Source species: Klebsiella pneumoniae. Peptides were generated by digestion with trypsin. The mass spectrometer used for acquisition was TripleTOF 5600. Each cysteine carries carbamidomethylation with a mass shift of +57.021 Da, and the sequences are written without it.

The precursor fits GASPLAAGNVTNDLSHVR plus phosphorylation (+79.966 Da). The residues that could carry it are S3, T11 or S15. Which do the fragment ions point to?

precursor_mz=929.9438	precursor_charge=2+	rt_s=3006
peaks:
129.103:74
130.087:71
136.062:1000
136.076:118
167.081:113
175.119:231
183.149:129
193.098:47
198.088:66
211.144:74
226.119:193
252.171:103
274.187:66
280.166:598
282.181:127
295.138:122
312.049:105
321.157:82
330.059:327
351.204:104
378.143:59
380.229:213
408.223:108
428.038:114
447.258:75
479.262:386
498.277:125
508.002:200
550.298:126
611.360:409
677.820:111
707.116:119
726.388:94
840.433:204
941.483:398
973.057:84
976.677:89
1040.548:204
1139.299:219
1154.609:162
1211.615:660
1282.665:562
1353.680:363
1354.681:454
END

Position of the modification: S3. Written out: GAS(+79.97)PLAAGNVTNDLSHVR. Putting the modification on S3 matches y8 at 941.483, y11 at 1211.615 and y12 at 1282.665; putting it on T11 does not. Fits S3, not S15: y5 at 611.360, y11 at 1211.615 and y12 at 1282.665.

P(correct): 0.99
Peak assignments: 1211.62 = y11 | 1282.67 = y12 | 1354.68 = y13 M+1 | 611.36 = y5 | 941.48 = y8 | 479.26 = b6-H3PO4 | 1353.68 = y13 | 175.12 = y1 | 1040.55 = y9 | 840.43 = y7 | 1154.61 = y10 | 183.15 = internal PL-CO | 282.18 = internal PLA | 550.30 = b7-H3PO4 | 498.28 = y4 | 295.14 = b4-H3PO4 | 408.22 = b5-H3PO4 | 726.39 = y6 | 211.14 = internal PL | 198.09 = b3-H3PO4 | 274.19 = y2 | 378.14 = internal S(+79.97)PL